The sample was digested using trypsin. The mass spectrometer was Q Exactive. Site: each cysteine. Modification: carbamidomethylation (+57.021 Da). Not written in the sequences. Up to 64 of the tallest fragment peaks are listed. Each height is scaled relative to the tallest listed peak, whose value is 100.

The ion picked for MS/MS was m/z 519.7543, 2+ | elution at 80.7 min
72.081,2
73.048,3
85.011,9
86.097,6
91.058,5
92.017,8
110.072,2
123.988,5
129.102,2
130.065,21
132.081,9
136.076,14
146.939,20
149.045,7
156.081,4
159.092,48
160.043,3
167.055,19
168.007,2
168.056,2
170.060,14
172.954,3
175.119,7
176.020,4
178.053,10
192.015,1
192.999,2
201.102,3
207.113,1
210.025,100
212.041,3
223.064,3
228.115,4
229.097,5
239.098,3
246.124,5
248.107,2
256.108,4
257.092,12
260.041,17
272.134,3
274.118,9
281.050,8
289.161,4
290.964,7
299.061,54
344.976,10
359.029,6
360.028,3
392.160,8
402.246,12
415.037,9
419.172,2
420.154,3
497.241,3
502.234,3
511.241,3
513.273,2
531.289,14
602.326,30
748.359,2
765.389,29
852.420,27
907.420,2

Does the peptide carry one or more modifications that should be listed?
No, none.

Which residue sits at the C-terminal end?
Residue: arginine (R).

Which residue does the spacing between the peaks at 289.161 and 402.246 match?
For a gap of 113.085, the match is leucine or isoleucine (L/I), with residue mass 113.084.

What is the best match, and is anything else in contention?
  WSYAELNR (99%)

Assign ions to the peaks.
Imm-L/I: 86.097
Imm-Y: 136.076
Imm-W: 159.092
y1: 175.119
a2: 246.124
b2-H2O: 256.108
y2-NH3: 272.134
b2: 274.118
y2: 289.161
y3: 402.246
b3-H2O: 419.172
p-NH3 2+: 511.241
y4-H2O: 513.273
y4: 531.289
y5: 602.326
y6-NH3: 748.359
y6: 765.389
y7: 852.420

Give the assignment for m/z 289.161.
That's y2 at m/z 289.161, in other words the last 2 residues (NR), charge 1+.